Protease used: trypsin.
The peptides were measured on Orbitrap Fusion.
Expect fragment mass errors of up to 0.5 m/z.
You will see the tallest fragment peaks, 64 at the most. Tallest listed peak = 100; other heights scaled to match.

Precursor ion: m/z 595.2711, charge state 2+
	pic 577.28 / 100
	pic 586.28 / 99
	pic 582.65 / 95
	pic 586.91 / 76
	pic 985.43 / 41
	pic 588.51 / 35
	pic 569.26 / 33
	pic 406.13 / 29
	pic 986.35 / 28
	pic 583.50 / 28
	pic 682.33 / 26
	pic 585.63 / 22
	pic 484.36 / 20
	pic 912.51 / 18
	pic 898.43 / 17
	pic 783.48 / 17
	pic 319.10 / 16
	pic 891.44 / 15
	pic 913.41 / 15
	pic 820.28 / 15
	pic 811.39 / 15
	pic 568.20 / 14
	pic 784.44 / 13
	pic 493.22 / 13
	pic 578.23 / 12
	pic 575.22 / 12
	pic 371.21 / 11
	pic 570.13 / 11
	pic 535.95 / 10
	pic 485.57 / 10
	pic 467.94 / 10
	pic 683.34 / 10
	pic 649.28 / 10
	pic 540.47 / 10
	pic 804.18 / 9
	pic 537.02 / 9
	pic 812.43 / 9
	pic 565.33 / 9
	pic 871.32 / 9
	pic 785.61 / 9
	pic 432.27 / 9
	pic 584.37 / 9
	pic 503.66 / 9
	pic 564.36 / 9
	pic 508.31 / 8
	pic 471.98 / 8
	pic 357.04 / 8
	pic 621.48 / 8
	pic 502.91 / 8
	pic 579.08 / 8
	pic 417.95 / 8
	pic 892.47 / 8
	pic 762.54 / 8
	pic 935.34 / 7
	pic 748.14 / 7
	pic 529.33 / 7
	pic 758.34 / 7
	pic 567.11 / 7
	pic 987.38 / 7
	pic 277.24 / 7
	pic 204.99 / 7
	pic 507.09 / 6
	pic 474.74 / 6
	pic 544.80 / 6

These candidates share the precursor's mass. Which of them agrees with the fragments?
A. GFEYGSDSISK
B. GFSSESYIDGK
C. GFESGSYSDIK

The answer is B, GFSSESYIDGK. Tally of matched b and y ions: 5 for A, 13 for B and 6 for C.

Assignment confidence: 0.99
Peak assignments:
319.10	y3
432.27	y4
682.33	y6
811.39	y7
898.43	y8
985.43	y9
493.22	y9++
204.99	b2
508.31	b5
758.34	b7
871.32	b8
577.28	b6-H2O or y5-H2O
586.28	p-H2O++
683.34	y6 M+1
812.43	y7 M+1